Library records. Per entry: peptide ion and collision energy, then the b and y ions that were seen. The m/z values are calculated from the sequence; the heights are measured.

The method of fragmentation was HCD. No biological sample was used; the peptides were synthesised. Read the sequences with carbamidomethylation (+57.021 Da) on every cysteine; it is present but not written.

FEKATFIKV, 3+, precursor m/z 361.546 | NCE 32
* 118.086=36% (y1+)
* 246.181=100% (y2+)
* 277.118=13% (b2+)
* 359.265=23% (y3+)
* 403.760=8% (y7++)
* 476.250=14% (b4+)
* 506.334=14% (y4+)
* 577.298=11% (b5+)
* 607.381=10% (y5+)
* 678.419=15% (y6+)

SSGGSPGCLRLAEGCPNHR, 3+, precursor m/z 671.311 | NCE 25
* 175.071=9% (b2+)
* 175.119=2% (y1+)
* 289.114=3% (b4+)
* 376.146=8% (b5+)
* 523.274=5% (y4+)
* 661.841=3% (y11++)
* 740.326=4% (y6+)
* 741.856=2% (y12++)
* 770.367=6% (y13++)
* 818.893=100% (y14++)
* 862.409=13% (y15++)
* 890.920=14% (y16++)
* 919.431=40% (y17++)
* 962.947=2% (y18++)

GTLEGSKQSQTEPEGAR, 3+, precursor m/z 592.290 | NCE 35
* 159.076=10% (b2+)
* 175.119=9% (y1+)
* 246.156=3% (y2+)
* 265.140=23% (y5++)
* 272.160=3% (b3+)
* 303.178=15% (y3+)
* 401.203=9% (b4+)
* 401.209=9% (b8++)
* 432.220=5% (y4+)
* 529.273=100% (y5+)
* 559.278=2% (b11++)
* 615.807=7% (y11++)
* 658.315=18% (y6+)
* 659.323=10% (y12++)
* 687.834=33% (y13++)
* 752.355=28% (y14++)
* 759.363=32% (y7+)
* 801.410=5% (b8+)
* 808.897=13% (y15++)
* 887.422=7% (y8+)
* 888.442=4% (b9+)
* 974.454=18% (y9+)
* 1102.512=12% (y10+)

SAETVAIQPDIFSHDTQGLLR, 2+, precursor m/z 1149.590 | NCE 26
* 175.119=5% (y1+)
* 389.167=8% (b4+)
* 488.235=13% (b5+)
* 559.272=38% (b6+)
* 672.356=23% (b7+)
* 687.415=9% (y6+)
* 749.886=8% (y13++)
* 800.415=9% (b8+)
* 813.915=9% (y14++)
* 870.457=12% (y15++)
* 905.976=24% (y16++)
* 1006.034=9% (y18++)
* 1026.533=9% (y9+)
* 1173.601=13% (y10+)
* 1286.685=6% (y11+)
* 1498.765=100% (y13+)
* 1626.823=36% (y14+)
* 1739.907=10% (y15+)
* 1810.945=14% (y16+)

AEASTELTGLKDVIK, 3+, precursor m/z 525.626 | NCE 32
* 147.113=48% (y1+)
* 201.087=95% (b2+)
* 260.197=15% (y2+)
* 272.124=16% (b3+)
* 359.265=12% (y3+)
* 437.274=5% (y8++)
* 493.816=11% (y9++)
* 558.337=16% (y10++)
* 602.387=9% (y5+)
* 608.861=34% (y11++)
* 652.377=57% (y12++)
* 687.896=100% (y13++)
* 752.417=10% (y14++)
* 772.493=25% (y7+)
* 873.540=35% (y8+)
* 986.624=18% (y9+)

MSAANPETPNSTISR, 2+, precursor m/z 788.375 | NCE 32
* 175.119=3% (y1+)
* 219.080=5% (b2+)
* 262.151=3% (y2+)
* 290.117=12% (b3+)
* 361.154=7% (b4+)
* 375.235=2% (y3+)
* 387.709=1% (y7++)
* 475.197=5% (b5+)
* 476.283=1% (y4+)
* 551.280=12% (y10++)
* 563.315=2% (y5+)
* 774.410=38% (y7+)
* 802.340=1% (b8+)
* 875.458=21% (y8+)
* 1004.501=7% (y9+)
* 1101.553=100% (y10+)
* 1215.596=17% (y11+)
* 1286.634=4% (y12+)